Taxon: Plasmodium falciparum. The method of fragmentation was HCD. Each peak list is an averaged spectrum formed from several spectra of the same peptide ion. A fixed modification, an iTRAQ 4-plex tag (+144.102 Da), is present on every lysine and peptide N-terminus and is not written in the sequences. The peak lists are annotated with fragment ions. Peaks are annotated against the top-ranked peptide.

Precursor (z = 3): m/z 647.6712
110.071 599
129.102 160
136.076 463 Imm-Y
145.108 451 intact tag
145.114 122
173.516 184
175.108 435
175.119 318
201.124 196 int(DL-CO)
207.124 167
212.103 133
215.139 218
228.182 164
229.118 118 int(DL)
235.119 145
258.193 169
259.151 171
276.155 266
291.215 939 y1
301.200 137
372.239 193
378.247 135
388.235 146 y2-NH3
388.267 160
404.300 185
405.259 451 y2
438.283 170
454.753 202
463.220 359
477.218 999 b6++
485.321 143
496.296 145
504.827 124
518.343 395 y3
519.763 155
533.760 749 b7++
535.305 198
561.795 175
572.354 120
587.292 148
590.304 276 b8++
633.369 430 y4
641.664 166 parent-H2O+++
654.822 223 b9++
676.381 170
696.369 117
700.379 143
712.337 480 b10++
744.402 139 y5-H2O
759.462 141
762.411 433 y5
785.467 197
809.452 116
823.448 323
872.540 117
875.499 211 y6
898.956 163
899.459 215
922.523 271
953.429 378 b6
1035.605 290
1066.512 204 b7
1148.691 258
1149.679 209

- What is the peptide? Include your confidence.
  {"MDRYNELLEDLNK": 0.99}

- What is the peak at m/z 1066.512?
  The ion observed at m/z 1066.512 is b7. It represents the first 7 residues (MDRYNEL), charge 1+.

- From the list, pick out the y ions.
  y1, y2, y3, y4, y5 and y6.

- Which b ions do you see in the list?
  b6, b7, b8, b9 and b10.